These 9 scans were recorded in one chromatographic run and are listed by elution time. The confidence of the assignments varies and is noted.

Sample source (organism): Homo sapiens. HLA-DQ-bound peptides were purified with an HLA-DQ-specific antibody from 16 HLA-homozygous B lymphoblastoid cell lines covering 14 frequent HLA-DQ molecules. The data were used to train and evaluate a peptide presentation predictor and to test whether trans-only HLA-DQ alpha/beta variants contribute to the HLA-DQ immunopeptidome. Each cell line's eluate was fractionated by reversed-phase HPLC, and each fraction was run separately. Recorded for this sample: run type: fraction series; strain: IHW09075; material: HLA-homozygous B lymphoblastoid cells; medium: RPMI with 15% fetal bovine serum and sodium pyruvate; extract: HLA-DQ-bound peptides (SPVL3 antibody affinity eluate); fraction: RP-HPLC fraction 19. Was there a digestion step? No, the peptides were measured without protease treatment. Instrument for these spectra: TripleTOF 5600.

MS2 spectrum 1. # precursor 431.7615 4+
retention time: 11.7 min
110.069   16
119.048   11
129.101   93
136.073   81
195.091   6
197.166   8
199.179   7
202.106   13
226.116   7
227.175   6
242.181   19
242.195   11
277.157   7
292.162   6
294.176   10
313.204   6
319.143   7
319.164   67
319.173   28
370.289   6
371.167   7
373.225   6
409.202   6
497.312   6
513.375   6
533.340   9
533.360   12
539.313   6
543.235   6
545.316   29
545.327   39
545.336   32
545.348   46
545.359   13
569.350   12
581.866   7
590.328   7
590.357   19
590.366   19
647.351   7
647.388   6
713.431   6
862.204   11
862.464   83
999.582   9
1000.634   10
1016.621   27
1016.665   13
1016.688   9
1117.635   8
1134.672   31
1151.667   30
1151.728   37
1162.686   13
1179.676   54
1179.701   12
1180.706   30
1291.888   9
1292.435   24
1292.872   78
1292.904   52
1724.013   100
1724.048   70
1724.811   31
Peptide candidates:
1. KKIYKIGQGYLIKDG (confidence 90%)
Calculated monoisotopic mass: 1723.0032 Da | Neutral mass: 1723.017 Da
Annotation:
y3: 319.16
y5: 545.33
b2^2: 129.10
b3: 370.29
b4: 533.34
b9: 1016.62
b10: 1179.68
b10^2: 590.36
b9-17: 999.58
b10-17: 1162.69
precursor: 1724.01
Imm-Y: 136.07

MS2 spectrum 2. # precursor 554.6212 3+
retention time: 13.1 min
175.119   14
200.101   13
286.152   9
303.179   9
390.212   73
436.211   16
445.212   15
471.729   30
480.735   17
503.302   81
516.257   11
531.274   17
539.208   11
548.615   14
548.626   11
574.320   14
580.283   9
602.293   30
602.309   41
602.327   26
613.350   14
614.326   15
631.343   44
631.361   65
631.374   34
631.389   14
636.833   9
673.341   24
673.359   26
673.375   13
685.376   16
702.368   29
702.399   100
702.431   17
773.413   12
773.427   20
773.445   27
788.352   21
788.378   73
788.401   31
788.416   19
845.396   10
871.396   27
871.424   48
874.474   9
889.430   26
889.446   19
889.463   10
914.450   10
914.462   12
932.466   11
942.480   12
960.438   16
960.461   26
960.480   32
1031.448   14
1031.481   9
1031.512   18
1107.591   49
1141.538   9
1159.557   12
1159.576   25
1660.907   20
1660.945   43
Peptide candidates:
1. QAAGTQKACTAQSLGNL (confidence 90%)
Calculated monoisotopic mass: 1660.8203 Da | Neutral mass: 1660.842 Da
Annotation:
y5: 503.30
y6: 631.34
y7: 702.37
b2: 200.10
b7: 685.38
b10: 960.46
b10^2: 480.74
b11: 1031.48
b11^2: 516.26
b12: 1159.56
b12^2: 580.28
y6-18: 613.35
y6-17: 614.33
y9-17: 889.43
y10-17: 960.44
b10-18: 942.48
b10-18^2: 471.73
b12-18: 1141.54
a10: 932.47
precursor-18^3: 548.62

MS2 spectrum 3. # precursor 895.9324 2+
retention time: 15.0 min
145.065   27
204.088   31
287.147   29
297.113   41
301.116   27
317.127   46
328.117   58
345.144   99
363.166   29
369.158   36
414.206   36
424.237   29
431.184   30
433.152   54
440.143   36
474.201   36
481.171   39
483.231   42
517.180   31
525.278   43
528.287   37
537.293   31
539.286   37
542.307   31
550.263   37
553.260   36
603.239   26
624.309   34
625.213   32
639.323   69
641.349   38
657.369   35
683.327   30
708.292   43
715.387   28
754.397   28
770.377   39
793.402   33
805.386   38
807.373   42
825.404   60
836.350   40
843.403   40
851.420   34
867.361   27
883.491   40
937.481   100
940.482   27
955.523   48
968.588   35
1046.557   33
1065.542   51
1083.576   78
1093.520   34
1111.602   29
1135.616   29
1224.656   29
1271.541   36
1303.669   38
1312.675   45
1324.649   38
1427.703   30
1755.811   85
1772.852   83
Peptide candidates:
1. QWKVDNALQSGNSQES (confidence 90%)
Calculated monoisotopic mass: 1789.8231 Da | Neutral mass: 1789.850 Da
Annotation:
y3: 363.17
y7: 708.29
y8: 836.35
b4: 542.31
b5: 657.37
b8: 955.52
b9: 1083.58
b15^2: 843.40
y3-18: 345.14
y4-17: 433.15
y6-18: 603.24
b4-17: 525.28
b5-18: 639.32
b7-17: 825.40
b8-18: 937.48
b9-18: 1065.54
b12-17: 1324.65
b14-17^2: 770.38
a2: 287.15
internal DNA: 301.12
internal DNAL: 414.21

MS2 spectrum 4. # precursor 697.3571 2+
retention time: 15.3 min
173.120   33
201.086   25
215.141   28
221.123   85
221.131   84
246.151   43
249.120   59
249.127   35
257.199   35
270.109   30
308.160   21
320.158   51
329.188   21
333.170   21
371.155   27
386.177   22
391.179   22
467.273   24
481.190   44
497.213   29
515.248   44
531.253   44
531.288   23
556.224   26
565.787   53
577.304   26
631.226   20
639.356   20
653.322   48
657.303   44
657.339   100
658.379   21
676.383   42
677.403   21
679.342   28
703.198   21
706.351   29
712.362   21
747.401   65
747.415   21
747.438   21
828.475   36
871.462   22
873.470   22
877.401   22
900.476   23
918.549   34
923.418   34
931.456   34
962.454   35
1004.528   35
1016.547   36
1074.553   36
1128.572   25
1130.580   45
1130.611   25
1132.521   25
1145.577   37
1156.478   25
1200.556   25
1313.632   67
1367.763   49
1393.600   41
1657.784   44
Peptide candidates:
1. TFAEKVANAESLN (confidence 99%)
Calculated monoisotopic mass: 1392.6885 Da | Neutral mass: 1392.700 Da
Annotation:
y2: 246.15
y3: 333.17
y10: 1074.55
y11: 1145.58
b2: 249.12
b3: 320.16
b5: 577.30
b6: 676.38
b7: 747.40
b10^2: 531.25
y5-18: 515.25
y11-17: 1128.57
b6-18: 658.38
b11-18: 1130.58
b11-18^2: 565.79
a2: 221.13

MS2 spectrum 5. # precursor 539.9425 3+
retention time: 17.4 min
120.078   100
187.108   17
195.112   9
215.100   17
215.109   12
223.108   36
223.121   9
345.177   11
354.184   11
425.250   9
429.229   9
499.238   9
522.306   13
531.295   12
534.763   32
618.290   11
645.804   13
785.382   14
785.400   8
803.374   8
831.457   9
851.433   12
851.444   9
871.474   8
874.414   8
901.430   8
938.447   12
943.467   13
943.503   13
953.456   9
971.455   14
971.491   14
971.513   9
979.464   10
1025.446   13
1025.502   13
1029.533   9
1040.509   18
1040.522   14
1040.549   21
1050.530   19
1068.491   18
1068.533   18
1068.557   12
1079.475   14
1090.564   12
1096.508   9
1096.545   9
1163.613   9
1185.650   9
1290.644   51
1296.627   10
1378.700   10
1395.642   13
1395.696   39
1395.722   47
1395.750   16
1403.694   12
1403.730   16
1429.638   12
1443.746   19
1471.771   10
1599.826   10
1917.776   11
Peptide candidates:
1. VDLPPASSEARNSAFG (confidence 99%)
Calculated monoisotopic mass: 1616.7794 Da | Neutral mass: 1616.806 Da
Annotation:
y2: 223.11
y8: 851.43
y9: 938.45
y10: 1025.45
y11: 1096.51
y13: 1290.64
y13^2: 645.80
y14: 1403.69
b2: 215.10
b4: 425.25
b5: 522.31
b14: 1395.70
y11-17: 1079.48
b14-17: 1378.70
a2: 187.11
internal ARNS: 429.23
Imm-F: 120.08

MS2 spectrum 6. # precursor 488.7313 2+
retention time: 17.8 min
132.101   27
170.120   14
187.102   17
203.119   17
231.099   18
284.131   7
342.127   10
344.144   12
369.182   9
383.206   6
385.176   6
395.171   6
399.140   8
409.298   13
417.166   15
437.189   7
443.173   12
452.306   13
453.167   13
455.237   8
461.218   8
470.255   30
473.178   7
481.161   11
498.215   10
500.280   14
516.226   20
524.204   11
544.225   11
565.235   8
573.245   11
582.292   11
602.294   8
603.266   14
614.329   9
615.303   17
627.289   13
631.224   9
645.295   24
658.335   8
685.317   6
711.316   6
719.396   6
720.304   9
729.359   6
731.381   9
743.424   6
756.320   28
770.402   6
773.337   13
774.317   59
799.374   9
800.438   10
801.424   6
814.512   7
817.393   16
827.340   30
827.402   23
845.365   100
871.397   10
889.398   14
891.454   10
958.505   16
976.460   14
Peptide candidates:
1. EKEEEEAL (confidence 35%)
2. TEADVEEAL (confidence 35%)
3. another sequence or form (confidence 30%)
Neutral mass: 975.448 Da
Annotation (first sequence):
y1: 132.10
y4: 461.22
b4: 516.23
b5: 645.30
b6: 774.32
b7: 845.37
b3-18: 369.18
b4-18: 498.22
b6-18: 756.32
b7-18: 827.34

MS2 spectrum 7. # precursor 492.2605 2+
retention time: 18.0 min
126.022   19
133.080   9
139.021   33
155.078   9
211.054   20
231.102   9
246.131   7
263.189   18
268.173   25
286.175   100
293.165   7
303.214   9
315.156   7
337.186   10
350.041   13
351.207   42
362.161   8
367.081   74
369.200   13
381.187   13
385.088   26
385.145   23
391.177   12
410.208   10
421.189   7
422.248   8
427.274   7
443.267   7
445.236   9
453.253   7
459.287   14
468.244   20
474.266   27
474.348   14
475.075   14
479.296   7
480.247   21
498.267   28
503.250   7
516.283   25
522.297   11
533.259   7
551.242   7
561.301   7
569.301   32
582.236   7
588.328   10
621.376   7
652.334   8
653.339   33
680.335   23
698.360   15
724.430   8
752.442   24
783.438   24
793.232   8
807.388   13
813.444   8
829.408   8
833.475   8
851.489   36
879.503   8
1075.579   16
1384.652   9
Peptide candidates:
1. AEPAVTEPGL (confidence 90%)
Calculated monoisotopic mass: 982.4971 Da | Neutral mass: 982.506 Da
Annotation:
y3: 286.18
y5: 516.28
y8: 783.44
b5: 468.24
b6: 569.30
b7: 698.36
y3-18: 268.17
y5-18: 498.27
b7-18: 680.34

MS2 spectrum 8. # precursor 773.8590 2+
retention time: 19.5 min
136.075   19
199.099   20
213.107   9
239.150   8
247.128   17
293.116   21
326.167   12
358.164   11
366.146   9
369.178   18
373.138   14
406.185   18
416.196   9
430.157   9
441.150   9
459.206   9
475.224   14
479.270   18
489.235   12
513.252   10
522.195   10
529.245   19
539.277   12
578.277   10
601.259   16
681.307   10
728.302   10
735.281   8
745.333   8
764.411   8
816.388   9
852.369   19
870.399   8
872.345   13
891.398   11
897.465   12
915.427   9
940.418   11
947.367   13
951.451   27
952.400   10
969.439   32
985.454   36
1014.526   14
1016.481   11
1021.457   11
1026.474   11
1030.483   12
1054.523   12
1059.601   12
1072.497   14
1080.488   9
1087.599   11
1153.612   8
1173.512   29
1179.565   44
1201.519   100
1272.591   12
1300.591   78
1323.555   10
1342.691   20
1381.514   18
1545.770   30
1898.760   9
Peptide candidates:
1. (pyro)-QDTEDRSGLSEVVE (confidence 90%)
Calculated monoisotopic mass: 1545.6795 Da | Neutral mass: 1545.703 Da
Annotation:
y2: 247.13
y4: 475.22
b6: 728.30
b8: 872.35
b9: 985.45
b10: 1072.50
b11: 1201.52
b11^2: 601.26
b12: 1300.59
y9-18^2: 479.27
a11: 1173.51
a12: 1272.59
internal DRSG: 416.20

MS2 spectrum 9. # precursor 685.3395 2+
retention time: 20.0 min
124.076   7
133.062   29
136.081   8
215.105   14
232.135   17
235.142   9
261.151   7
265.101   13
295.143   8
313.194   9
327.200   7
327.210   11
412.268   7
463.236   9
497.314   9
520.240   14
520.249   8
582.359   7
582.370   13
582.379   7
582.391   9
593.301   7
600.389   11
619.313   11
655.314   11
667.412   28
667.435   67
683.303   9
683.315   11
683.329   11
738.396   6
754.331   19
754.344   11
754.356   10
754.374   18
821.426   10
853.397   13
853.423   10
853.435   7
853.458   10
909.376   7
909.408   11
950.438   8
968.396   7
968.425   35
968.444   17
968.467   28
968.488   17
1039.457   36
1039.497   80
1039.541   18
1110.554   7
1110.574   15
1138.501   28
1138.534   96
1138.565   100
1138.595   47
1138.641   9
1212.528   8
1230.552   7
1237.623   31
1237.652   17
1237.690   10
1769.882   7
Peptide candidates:
1. DDLTTHAVDAVVN (confidence 99%)
Calculated monoisotopic mass: 1368.6521 Da | Neutral mass: 1368.664 Da
Annotation:
y1: 133.06
y2: 232.14
y9^2: 463.24
b6: 683.30
b7: 754.33
b8: 853.40
b9: 968.43
b10: 1039.46
b10^2: 520.24
b11: 1138.53
b12: 1237.62
b12^2: 619.31
y2-17: 215.11
b9-18: 950.44
a6: 655.31
a11: 1110.55